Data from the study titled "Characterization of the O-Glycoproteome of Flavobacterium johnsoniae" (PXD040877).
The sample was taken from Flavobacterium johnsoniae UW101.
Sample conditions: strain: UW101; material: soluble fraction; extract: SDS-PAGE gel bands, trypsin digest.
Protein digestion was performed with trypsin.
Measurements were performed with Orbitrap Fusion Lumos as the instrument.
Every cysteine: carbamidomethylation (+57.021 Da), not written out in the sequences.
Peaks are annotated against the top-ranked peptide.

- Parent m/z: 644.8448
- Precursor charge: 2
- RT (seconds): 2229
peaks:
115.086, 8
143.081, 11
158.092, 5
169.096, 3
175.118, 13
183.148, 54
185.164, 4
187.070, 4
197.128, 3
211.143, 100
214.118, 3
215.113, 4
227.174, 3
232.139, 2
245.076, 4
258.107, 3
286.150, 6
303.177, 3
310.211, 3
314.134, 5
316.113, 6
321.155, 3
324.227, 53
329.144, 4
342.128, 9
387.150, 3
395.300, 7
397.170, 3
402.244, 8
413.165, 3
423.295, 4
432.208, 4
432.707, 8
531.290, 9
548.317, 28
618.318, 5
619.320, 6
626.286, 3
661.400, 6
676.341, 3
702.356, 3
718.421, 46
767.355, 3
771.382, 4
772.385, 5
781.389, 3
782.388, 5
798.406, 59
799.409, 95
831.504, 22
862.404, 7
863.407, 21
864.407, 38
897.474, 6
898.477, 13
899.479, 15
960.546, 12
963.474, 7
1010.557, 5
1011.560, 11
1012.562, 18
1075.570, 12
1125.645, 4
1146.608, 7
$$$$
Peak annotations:
y1	175.118
y4	548.317
y5	661.400
y6	718.421
y7	831.504
y8	960.546
y9	1075.570
y10	1146.608
b2	143.081
b3	214.118
b4	329.144
y1-NH3	158.092
y2-NH3	321.155
y4-NH3	531.290
a2	115.086
internal AAN(deam)	258.107
internal AN(deam)E	316.113
internal LPL	324.227
internal AAN(deam)E	387.150
First choice: AAAN(deam)ELGLPLYR
Match confidence: confident, 99%
Backbone bonds with an ion: 8 of 11
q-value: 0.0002
Protein's organism: Flavobacterium johnsoniae
Residues whose order the peaks leave open: P9-Y11